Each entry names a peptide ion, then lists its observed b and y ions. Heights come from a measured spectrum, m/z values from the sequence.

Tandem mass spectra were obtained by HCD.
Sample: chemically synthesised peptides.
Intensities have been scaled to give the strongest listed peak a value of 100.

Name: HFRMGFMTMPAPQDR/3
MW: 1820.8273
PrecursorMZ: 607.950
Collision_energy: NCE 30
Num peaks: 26
175.119 11 y1
221.121 1 b3^2+
258.132 7 y4^2+
285.135 2 b2
290.146 1 y2
342.177 20 y6^2+
388.687 6 b6^2+
407.697 3 y7^2+
454.207 15 b7^2+
504.731 37 b8^2+
515.257 31 y4
523.742 2 y9^2+
570.251 12 b9^2+
572.276 1 b4
586.294 11 y5
618.777 2 b10^2+
654.296 1 b11^2+
683.347 100 y6
769.357 1 y13^2+
776.366 5 b6
814.388 8 y7
842.891 9 y14^2+
907.407 7 b7
915.435 7 y8
1008.454 10 b8
1139.495 10 b9

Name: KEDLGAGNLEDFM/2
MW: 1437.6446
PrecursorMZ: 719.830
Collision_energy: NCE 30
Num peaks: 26
150.058 53 y1
258.145 6 b2
297.127 70 y2
336.172 1 b7^2+
373.172 10 b3
393.193 4 b8^2+
412.154 7 y3
449.735 10 b9^2+
486.256 18 b4
514.256 5 b10^2+
541.196 4 y4
543.277 10 b5
571.770 11 b11^2+
614.314 32 b6
645.304 2 b12^2+
654.280 2 y5
671.336 9 b7
785.379 34 b8
825.345 1 y7
896.382 2 y8
898.463 29 b9
953.403 4 y9
1027.505 30 b10
1066.487 1 y10
1142.532 100 b11
1289.601 12 b12

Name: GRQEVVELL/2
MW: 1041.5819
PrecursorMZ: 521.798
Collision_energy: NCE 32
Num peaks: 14
132.102 20 y1
214.130 2 b2
236.119 1 b4^2+
245.186 20 y2
285.653 3 b5^2+
335.188 3 b6^2+
374.229 1 y3
399.709 3 b7^2+
456.251 1 b8^2+
471.231 10 b4
570.299 24 b5
669.368 28 b6
798.410 100 b7
911.495 17 b8

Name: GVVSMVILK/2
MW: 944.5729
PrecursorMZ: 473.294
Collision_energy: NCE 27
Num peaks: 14
147.113 5 y1
157.097 40 b2
256.166 10 b3
260.197 8 y2
302.199 1 y5^2+
343.198 2 b4
373.281 8 y3
395.249 16 y7^2+
472.349 7 y4
573.307 1 b6
603.390 22 y5
686.391 1 b7
690.422 93 y6
789.490 100 y7

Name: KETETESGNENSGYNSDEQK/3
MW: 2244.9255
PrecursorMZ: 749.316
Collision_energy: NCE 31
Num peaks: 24
147.113 14 y1
258.145 21 b2
275.171 27 y2
359.193 9 b3
404.214 18 y3
488.235 16 b4
519.241 19 y4
553.236 26 b10^2+
589.283 18 b5
606.273 64 y5
653.773 20 b12^2+
682.284 7 b13^2+
718.325 41 b6
720.316 86 y6
721.295 42 y13^2+
805.357 25 b7
862.379 25 b8
883.379 35 y7
940.401 100 y8
976.422 51 b9
1027.433 59 y9
1105.464 38 b10
1141.476 27 y10
1219.507 10 b11

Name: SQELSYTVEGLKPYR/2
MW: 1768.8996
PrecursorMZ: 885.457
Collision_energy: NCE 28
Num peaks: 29
175.119 13 y1
216.098 56 b2
345.140 81 b3
435.235 92 y3
458.225 24 b4
531.801 3 y9^2+
545.257 13 b5
563.330 27 y4
613.332 5 y10^2+
656.848 20 y11^2+
676.414 5 y5
708.320 7 b6
713.390 34 y12^2+
733.436 53 y6
777.912 46 y13^2+
809.368 6 b7
841.941 6 y14^2+
862.478 55 y7
908.436 5 b8
961.547 44 y8
1037.479 7 b9
1062.594 83 y9
1094.500 6 b10
1207.584 9 b11
1225.658 63 y10
1312.690 100 y11
1335.679 4 b12
1425.774 28 y12
1554.816 28 y13

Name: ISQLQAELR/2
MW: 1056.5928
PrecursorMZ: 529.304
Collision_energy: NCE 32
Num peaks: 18
175.119 20 y1
201.123 20 b2
288.203 33 y2
308.674 3 y5^2+
329.182 25 b3
365.216 2 y6^2+
417.246 18 y3
429.246 6 y7^2+
442.266 6 b4
472.762 6 y8^2+
488.283 63 y4
570.325 2 b5
616.341 95 y5
641.362 1 b6
729.425 100 y6
770.404 1 b7
857.484 47 y7
944.516 72 y8

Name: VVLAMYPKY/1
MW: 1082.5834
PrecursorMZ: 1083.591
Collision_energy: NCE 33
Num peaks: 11
199.144 18 b2
310.176 29 y2
312.228 33 b3
383.265 71 b4
407.229 100 y3
514.306 29 b5
570.292 37 y4
677.369 8 b6
701.333 8 y5
772.370 8 y6
885.454 8 y7

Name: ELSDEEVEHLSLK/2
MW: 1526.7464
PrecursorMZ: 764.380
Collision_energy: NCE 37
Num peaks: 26
147.113 70 y1
243.134 59 b2
260.197 31 y2
330.166 4 b3
347.229 96 y3
413.245 4 y7^2+
445.193 7 b4
460.313 65 y4
477.766 3 y8^2+
542.288 6 y9^2+
574.235 8 b5
597.372 100 y5
599.801 7 y10^2+
643.317 11 y11^2+
699.859 3 y12^2+
703.278 7 b6
726.414 74 y6
802.346 4 b7
825.483 61 y7
931.389 3 b8
954.525 41 y8
1068.448 6 b9
1083.568 30 y9
1181.532 5 b10
1198.595 29 y10
1285.627 57 y11

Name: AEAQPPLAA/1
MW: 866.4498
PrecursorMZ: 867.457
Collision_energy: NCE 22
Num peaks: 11
201.087 1 b2
272.124 1 b3
371.229 1 y4
400.183 2 b4
468.282 100 y5
497.235 5 b5
594.288 1 b6
596.340 4 y6
667.377 3 y7
707.372 10 b7
778.409 21 b8

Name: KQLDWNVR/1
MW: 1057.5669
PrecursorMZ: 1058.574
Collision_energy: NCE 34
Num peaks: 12
175.119 17 y1
257.161 5 b2
274.187 5 y2
370.245 4 b3
388.230 3 y3
485.272 8 b4
574.310 100 y4
671.351 7 b5
689.337 3 y5
785.394 5 b6
802.421 3 y6
884.462 10 b7